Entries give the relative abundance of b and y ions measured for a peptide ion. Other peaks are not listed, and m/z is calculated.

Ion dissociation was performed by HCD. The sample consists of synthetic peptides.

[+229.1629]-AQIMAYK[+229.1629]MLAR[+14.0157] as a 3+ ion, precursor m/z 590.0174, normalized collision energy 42
189.135,"10000" <y1>
260.172,"700" <y2>
301.207,"3501" <b1>
373.256,"600" <y3>
429.266,"6001" <b2>
431.281,"400" <y5++>
504.296,"900" <y4>
512.812,"500" <y6++>
542.350,"3899" <b3>
548.331,"600" <y7++>
613.851,"900" <y8++>
632.878,"3899" <b7++>
670.393,"600" <y9++>
673.390,"2400" <b4>
698.398,"1700" <b8++>
734.422,"900" <y10++>
744.428,"1899" <b5>
754.940,"600" <b9++>
790.459,"600" <b10++>
861.554,"300" <y5>
907.491,"1100" <b6>
1095.655,"700" <y7>
1226.695,"800" <y8>
1339.779,"300" <y9>

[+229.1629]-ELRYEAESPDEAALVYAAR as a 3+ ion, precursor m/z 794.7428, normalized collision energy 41
175.119,"7700" <y1>
246.156,"1000" <y2>
314.703,"2200" <b3++>
317.193,"1801" <y3>
359.213,"3101" <b1>
396.234,"300" <b4++>
460.756,"3301" <b5++>
472.297,"1300" <b2>
480.257,"3799" <y4>
496.274,"1100" <b6++>
560.795,"3601" <b7++>
579.325,"3401" <y5>
604.311,"2300" <b8++>
628.398,"400" <b3>
652.838,"300" <b9++>
692.409,"2900" <y6>
696.344,"400" <y13++>
710.351,"10000" <b10++>
763.446,"3401" <y7>
774.873,"7202" <b11++>
796.384,"700" <y15++>
810.391,"5200" <b12++>
834.483,"3101" <y8>
845.910,"4500" <b13++>
902.452,"600" <b14++>
920.504,"700" <b5>
963.526,"3701" <y9>
991.541,"500" <b6>
1012.508,"400" <y18++>
1078.553,"1899" <y10>
1104.555,"500" <b18++>
1120.584,"700" <b7>
1175.605,"1801" <y11>
1207.616,"400" <b8>
1262.638,"1000" <y12>
1391.680,"200" <y13>
1419.695,"400" <b10>
1462.717,"300" <y14>

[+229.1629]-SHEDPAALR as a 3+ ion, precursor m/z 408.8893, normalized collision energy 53
175.119,"6499" <y1>
227.634,"1100" <b2++>
264.169,"100" <y5++>
288.203,"1100" <y2>
292.156,"400" <b3++>
317.202,"10000" <b1>
349.669,"600" <b4++>
359.240,"1100" <y3>
430.277,"2000" <y4>
454.261,"2400" <b2>
527.330,"1300" <y5>
583.304,"100" <b3>
698.331,"200" <b4>

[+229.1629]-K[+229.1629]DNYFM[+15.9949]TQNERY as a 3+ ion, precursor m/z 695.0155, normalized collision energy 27
182.081,"500" <y1>
294.218,"300" <b1++>
338.182,"1500" <y2>
351.731,"10000" <b2++>
408.753,"1300" <b3++>
467.225,"200" <y3>
490.284,"1700" <b4++>
552.743,"200" <y8++>
563.818,"2600" <b5++>
581.268,"400" <y4>
637.336,"1500" <b6++>
687.860,"600" <b7++>
709.326,"700" <y5>
751.889,"500" <b8++>
808.911,"400" <b9++>
810.374,"700" <y6>
873.432,"800" <b10++>
957.409,"400" <y7>
1104.478,"300" <y8>
1267.541,"200" <y9>
1381.584,"800" <y10>

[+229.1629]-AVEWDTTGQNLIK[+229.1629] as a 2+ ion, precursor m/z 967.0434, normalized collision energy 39
301.207,"9302" <b1>
376.276,"10000" <y1>
400.276,"5601" <b2>
489.360,"4099" <y2>
529.318,"8101" <b3>
602.444,"1899" <y3>
715.398,"1700" <b4>
830.425,"5200" <b5>
844.545,"300" <y5>
901.567,"1300" <y6>
931.472,"1300" <b6>
1002.615,"800" <y7>
1032.520,"700" <b7>
1089.541,"600" <b8>
1103.662,"1300" <y8>
1217.600,"900" <b9>
1331.643,"900" <b10>
1404.768,"200" <y10>
1444.727,"400" <b11>
1533.811,"200" <y11>
1557.811,"100" <b12>